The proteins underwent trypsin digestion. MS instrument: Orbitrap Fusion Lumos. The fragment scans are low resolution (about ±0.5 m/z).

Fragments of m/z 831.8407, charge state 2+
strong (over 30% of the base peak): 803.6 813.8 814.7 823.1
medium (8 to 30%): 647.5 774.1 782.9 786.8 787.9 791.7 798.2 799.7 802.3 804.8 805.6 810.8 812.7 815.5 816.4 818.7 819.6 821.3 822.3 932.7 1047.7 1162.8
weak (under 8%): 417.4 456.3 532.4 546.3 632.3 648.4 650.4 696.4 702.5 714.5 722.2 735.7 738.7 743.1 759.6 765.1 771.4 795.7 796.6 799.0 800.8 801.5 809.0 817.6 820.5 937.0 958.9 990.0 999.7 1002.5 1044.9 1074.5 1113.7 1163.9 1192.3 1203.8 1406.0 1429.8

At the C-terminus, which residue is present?
Lysine (K)

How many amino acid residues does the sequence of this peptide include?
16 residues.

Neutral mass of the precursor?
Applying (m/z − 1.00728) × 2 yields 1661.667 Da.

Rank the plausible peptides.
QEGGEDDEGVDDQAAK
Chance of being right: 99%

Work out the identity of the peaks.
417.4: y4
532.4: y5
647.5: y6
803.6: y8
932.7: y9
1047.7: y10
1162.8: y11
714.5: b7-NH3
999.7: b10-NH3
1113.7: b11-H2O
823.1: precursor-H2O 2+
648.4: y6 isotope
804.8: y8 isotope
1163.9: y11 isotope

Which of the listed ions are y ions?
y4, y5, y6, y8, y9, y10 and y11.

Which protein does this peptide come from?
TCTP domain-containing protein (SELMODRAFT_161252, D8SHD6), residues 51 to 66.

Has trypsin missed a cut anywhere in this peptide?
The peptide contains none.

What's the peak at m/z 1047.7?
m/z 1047.7, ion y10, the last 10 residues (DEGVDDQAAK), charge 1+.